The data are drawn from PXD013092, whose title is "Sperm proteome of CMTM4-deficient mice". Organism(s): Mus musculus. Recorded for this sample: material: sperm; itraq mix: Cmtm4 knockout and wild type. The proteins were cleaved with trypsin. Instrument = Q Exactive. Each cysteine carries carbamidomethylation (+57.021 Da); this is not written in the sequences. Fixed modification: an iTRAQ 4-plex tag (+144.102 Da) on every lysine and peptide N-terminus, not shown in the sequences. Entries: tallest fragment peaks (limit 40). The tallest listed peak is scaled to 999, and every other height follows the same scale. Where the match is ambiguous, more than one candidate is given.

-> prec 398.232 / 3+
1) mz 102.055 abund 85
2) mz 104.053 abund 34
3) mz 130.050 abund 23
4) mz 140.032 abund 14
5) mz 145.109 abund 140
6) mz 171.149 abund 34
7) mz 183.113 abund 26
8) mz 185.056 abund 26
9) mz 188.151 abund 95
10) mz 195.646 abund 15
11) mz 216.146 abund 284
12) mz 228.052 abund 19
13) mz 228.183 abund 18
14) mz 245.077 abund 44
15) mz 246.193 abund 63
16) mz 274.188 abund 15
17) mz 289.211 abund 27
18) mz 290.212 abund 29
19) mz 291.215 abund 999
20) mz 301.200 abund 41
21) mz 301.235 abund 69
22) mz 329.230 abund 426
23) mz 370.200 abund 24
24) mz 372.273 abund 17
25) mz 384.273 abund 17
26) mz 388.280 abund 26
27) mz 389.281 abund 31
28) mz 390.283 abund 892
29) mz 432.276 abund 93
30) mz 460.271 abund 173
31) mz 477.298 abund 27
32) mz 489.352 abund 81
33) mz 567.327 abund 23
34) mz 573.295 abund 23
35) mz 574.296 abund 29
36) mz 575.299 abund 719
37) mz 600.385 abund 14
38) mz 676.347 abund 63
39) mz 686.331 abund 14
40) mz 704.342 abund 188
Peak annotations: E immonium 102.06, M immonium 104.05, tag ion 145.11, a1 188.15, y2 2+ 195.65, b1 216.15, internal-DE 245.08, y1-NH3 274.19, y1 291.22, a2 301.24, b2 329.23, y2-H2O 372.27, y2 390.28, a3 432.28, b3 460.27, y3 489.35, b4 575.30, y4-H2O 600.39, a5 676.35, b5-H2O 686.33, b5 704.34
Possible peptides:
1. ALMDEVVK (99%)
Elemental formula: C47[13C]6H93N11[15N]2O15S
Calculated mass: 1191.6777 Da
Matched intensity: 90%
Bonds covered: 7 of 7
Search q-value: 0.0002
Source protein: Phosphoglycerate kinase 2 (Pgk2, P09041)
Residues: 354-361
Species: Mus musculus
Stretches of unproven order: none